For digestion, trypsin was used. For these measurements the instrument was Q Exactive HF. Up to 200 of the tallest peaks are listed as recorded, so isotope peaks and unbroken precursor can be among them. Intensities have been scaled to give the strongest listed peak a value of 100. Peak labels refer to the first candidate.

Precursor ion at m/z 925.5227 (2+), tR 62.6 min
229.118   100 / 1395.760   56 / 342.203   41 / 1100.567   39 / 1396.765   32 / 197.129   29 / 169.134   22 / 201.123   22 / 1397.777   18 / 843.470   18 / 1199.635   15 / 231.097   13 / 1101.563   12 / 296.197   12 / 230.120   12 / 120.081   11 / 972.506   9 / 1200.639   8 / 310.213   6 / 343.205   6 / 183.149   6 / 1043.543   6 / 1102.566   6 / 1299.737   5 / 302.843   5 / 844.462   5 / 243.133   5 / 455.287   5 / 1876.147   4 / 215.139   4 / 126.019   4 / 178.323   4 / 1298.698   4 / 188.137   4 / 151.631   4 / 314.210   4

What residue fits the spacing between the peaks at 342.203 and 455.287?
A difference of 113.084 is observed; it matches leucine or isoleucine (L/I), residue mass 113.084.

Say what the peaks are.
y8 843.470
y9 972.506
y10 1043.543
y11 1100.567
y12 1199.635
y13 1298.698
y14 1395.760
b2 229.118
b3 342.203
b4 455.287
a2 201.123
a3 314.210
internal-PV-CO 169.134
internal-PV 197.129
internal-EI-CO 215.139
internal-EI 243.133
internal-PVV 296.197
internal-LPV 310.213
b2 M+1 230.120
b3 M+1 343.205
y11 M+1 1101.563
y11 M+2 1102.566
y12 M+1 1200.639
y14 M+1 1396.765
y14 M+2 1397.777

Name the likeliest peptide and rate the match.
VEILPVVGAEGVERVLNG
Est. probability: 99%
Alternative assignments: none close

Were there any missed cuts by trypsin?
Total missed: 1 (after R14).